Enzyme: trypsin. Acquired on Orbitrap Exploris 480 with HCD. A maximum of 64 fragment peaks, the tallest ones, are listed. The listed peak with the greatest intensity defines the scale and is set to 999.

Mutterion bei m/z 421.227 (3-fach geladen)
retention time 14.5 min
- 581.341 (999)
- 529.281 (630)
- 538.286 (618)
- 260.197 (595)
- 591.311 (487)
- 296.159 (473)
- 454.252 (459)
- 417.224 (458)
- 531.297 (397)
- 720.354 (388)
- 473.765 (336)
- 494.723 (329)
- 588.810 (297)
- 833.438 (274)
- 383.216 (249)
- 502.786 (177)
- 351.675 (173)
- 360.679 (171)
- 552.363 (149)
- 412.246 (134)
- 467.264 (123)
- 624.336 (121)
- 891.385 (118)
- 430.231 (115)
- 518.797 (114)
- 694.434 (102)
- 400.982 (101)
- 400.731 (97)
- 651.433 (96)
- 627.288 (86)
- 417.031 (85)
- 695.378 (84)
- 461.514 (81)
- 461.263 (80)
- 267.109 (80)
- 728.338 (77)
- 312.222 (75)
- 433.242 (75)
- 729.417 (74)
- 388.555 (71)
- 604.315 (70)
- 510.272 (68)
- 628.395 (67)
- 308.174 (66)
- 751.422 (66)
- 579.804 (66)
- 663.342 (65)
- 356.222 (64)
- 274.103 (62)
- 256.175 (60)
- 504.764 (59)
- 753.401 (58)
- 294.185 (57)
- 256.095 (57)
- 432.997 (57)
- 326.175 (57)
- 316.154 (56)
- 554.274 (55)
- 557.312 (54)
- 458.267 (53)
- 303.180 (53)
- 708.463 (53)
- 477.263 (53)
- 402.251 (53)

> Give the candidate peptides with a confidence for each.
SVELLEHAHAR, high, 99%

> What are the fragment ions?
267.109 is internal EH; 296.159 is y(5)^2+; 316.154 is b(3); 351.675 is y(6)-H2O^2+; 360.679 is y(6)^2+; 383.216 is y(3); 417.224 is y(7)^2+; 454.252 is y(4); 473.765 is y(8)^2+; 529.281 is y(9)-H2O^2+; 538.286 is y(9)^2+; 591.311 is y(5); 720.354 is y(6); 833.438 is y(7)

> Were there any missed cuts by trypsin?
There are none.